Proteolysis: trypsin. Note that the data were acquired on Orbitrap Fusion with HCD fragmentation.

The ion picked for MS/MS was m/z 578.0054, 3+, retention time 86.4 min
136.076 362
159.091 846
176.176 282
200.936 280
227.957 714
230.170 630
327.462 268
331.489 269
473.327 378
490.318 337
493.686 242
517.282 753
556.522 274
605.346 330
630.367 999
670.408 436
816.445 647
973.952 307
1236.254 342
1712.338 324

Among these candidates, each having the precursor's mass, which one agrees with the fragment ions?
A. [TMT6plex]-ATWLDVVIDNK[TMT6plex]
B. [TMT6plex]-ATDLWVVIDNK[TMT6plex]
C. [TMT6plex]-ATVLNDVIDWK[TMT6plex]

Option: B; peptide: [TMT6plex]-ATDLWVVIDNK[TMT6plex].

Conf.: 99%
Annotated peaks:
  159.09 imm. W
  230.17 cleaved tag
  490.32 y2
  517.28 b3
  605.35 y3
  630.37 b4
  816.45 b5